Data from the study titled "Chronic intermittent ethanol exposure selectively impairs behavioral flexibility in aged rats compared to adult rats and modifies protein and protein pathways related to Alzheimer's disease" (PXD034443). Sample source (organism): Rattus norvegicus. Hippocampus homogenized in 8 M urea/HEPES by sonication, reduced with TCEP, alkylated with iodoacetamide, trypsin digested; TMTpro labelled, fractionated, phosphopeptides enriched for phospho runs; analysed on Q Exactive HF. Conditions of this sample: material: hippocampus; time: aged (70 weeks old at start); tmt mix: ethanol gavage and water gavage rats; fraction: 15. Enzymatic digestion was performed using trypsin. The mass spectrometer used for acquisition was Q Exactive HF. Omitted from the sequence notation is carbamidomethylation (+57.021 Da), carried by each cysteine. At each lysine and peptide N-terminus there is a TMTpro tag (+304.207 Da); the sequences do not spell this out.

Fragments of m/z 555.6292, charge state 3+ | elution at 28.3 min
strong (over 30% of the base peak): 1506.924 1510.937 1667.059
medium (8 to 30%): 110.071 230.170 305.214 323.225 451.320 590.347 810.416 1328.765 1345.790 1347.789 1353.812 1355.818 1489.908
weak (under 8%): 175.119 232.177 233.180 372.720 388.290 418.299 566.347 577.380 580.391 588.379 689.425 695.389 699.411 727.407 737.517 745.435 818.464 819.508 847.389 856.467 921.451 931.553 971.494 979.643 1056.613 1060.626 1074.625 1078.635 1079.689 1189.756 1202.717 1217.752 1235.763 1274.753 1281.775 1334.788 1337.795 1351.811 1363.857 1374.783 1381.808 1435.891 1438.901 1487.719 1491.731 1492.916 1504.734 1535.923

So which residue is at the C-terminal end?
Residue: lysine (K).

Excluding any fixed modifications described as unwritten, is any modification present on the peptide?
No modifications to list.

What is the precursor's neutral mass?
It comes to 1663.866 Da, via (m/z − 1.00728) × 3.

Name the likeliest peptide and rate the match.
IGDHQDEDK, probability 0.99

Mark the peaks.
m/z 110.071: immonium H
m/z 305.214: whole tag
m/z 418.299: b1
m/z 451.320: y1
m/z 566.347: y2
m/z 590.347: b3
m/z 695.389: y3
m/z 699.411: a4
m/z 727.407: b4
m/z 810.416: y4
m/z 921.451: y5-NH3